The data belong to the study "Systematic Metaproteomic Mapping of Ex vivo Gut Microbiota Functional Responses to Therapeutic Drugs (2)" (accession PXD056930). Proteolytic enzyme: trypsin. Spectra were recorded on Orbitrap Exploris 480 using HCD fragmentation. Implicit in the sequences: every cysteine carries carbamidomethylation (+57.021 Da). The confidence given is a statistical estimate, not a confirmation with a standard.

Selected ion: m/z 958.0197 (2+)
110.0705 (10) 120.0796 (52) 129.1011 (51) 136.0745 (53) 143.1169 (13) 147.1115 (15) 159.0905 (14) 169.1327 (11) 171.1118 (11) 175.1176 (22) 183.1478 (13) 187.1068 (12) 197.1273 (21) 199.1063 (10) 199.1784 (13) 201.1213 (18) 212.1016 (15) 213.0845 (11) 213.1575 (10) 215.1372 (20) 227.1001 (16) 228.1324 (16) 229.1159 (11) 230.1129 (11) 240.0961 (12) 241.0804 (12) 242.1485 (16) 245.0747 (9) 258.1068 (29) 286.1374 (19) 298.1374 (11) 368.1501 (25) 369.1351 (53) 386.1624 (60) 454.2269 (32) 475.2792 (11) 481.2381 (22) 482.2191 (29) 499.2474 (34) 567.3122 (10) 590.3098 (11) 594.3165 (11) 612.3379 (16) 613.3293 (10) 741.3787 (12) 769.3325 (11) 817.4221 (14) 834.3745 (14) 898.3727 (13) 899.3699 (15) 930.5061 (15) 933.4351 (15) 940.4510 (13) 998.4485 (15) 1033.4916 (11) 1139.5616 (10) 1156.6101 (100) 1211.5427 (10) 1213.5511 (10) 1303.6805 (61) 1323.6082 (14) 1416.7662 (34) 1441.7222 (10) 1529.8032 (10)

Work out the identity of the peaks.
m/z 147.1115: y1+
m/z 475.2792: y4+
m/z 590.3098: y5+
m/z 1156.6101: y10+
m/z 1303.6805: y11+
m/z 1416.7662: y12+
m/z 258.1068: b2+
m/z 386.1624: b3+
m/z 499.2474: b4+
m/z 129.1011: y1-H2O+
m/z 240.0961: b2-H2O+
m/z 241.0804: b2-NH3+
m/z 368.1501: b3-H2O+
m/z 369.1351: b3-NH3+
m/z 481.2381: b4-H2O+
m/z 482.2191: b4-NH3+
m/z 594.3165: b5-H2O+
m/z 230.1129: a2+
m/z 197.1273: internal-IT-H2O
m/z 199.1063: internal-PE-CO
m/z 201.1213: internal-ID-CO
m/z 215.1372: internal-IT
m/z 227.1001: internal-PE
m/z 228.1324: internal-IN
m/z 229.1159: internal-ID
m/z 242.1485: internal-QI
m/z 454.2269: internal-PEIN
m/z 567.3122: internal-PEINI
m/z 120.0796: imm(F)

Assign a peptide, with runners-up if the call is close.
QEQIIFPEINIDNITK
Confidence in the match: very likely, 90%
Could also be: none

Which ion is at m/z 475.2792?
Identity of m/z 475.2792: y4+ - the last 4 residues (NITK), charge 1+.

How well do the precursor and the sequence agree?
Theory gives m/z 958.0122; the error is then +7.8 ppm.

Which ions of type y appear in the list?
y1, y4, y5, y10, y11 and y12.